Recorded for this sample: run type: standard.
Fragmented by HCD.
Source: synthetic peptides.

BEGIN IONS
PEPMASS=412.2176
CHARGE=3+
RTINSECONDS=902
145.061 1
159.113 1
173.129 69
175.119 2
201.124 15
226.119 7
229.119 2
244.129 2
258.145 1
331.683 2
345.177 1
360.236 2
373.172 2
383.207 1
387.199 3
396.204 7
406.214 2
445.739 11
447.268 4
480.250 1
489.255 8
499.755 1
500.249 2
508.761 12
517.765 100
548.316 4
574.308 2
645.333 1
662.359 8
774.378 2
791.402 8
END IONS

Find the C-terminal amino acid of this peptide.
Arginine, R.

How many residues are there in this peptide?
Peptide length = 12 residues.

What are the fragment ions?
175.119 y1 +R, 360.236 y3 +GK, 447.268 y4 +S, 548.316 y5 +T, 662.359 y6 +N, 331.683 y6^2, 791.402 y7 +E, 396.204 y7^2, 445.739 y8^2 +V, 489.255 y9^2 +S, 517.765 y10^2 +G, 574.308 y11^2 +L, 383.207 y11^3, 201.124 b2 +SL, 258.145 b3 +G, 345.177 b4 +S, 645.333 y6-17, 774.378 y7-17, 387.199 y7-18^2, 480.250 y9-18^2, 508.761 y10-18^2, 173.129 a2, 406.214 prec-18^3, 145.061 int. GS, 226.119 int. GSV-18, 229.119 int. VE, 244.129 int. GSV, 373.172 int. GSVE

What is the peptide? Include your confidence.
SLGSVENTSGKR
Match confidence: 99%